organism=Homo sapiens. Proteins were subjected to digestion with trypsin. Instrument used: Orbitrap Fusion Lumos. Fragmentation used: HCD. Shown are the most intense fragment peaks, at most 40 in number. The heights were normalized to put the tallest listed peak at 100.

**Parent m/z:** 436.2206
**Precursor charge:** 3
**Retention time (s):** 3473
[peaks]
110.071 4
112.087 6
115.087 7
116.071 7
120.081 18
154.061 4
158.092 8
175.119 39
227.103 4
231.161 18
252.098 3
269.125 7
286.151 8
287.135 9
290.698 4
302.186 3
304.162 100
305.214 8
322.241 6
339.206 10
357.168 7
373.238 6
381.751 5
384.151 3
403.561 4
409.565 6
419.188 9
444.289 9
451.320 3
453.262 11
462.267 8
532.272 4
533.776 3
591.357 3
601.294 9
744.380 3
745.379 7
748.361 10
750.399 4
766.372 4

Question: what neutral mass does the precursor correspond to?
Applying (m/z − 1.00728) × 3 yields 1305.640 Da.

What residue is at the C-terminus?
The residue is arginine (R).

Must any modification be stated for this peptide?
Yes. Modification list: a TMTpro tag on the N-terminus and phosphorylation on S3.

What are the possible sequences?
#1 (tmtpro)-RFS(ph)LDER: almost certain, 99%

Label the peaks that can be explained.
112.09 [immonium R-NH3] | 120.08 [immonium F] | 158.09 [y1-NH3] | 175.12 [y1] | 231.16 [b1++] | 286.15 [y2-H2O] | 287.14 [y2-NH3] | 304.16 [y2] | 305.21 [cleaved tag] | 339.21 [b3-H3PO4++] | 403.56 [precursor-H3PO4+++] | 419.19 [y3] | 453.26 [b5-H3PO4++] | 532.27 [y4] | 591.36 [b2-NH3] | 601.29 [y5-H3PO4] | 748.36 [y6-H3PO4]

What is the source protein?
Lysine-specific demethylase 3B (KDM3B, Q7LBC6), residues 796 to 802.